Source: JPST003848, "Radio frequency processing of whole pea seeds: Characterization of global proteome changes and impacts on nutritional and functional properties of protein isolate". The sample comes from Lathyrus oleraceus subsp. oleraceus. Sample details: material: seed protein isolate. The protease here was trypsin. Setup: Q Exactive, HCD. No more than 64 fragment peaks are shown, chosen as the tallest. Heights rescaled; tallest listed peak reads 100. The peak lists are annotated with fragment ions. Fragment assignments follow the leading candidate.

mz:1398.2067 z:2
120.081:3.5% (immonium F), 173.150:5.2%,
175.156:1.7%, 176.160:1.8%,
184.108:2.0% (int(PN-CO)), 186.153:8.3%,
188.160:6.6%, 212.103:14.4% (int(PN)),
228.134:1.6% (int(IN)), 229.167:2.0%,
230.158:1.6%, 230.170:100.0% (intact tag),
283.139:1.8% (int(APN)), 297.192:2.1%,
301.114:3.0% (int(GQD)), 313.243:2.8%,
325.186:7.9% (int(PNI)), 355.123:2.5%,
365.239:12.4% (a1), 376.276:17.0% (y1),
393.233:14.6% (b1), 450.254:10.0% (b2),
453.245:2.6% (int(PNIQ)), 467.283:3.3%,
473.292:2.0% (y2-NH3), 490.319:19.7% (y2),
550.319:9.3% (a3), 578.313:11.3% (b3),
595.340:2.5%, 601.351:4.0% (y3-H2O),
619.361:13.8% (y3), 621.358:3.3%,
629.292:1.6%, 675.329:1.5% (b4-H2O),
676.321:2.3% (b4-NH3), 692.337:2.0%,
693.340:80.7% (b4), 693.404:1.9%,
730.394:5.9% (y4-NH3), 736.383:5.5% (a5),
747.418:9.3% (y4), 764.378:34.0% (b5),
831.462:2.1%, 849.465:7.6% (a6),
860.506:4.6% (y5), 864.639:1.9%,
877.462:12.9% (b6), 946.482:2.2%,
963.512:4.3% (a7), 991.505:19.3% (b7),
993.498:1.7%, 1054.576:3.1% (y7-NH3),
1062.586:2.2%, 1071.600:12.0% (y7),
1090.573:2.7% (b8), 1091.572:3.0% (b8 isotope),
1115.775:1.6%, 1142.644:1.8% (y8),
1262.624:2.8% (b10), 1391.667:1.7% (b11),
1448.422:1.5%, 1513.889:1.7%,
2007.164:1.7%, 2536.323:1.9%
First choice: [+229.1629]-YGQDAINVGDEGGFAPNIQENK[+229.1629] with an M+1 precursor
Conf.: 99%
Molecular formula: C116[13C]8H190N30[15N]2O41 | Theoretical neutral mass: 2793.3975 Da | Share of listed intensity explained: 87% | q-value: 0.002 | Source protein: phosphopyruvate hydratase (KIW84_031434, A0A9D4XT24) | Position in protein: 205-226 | Species: Pisum sativum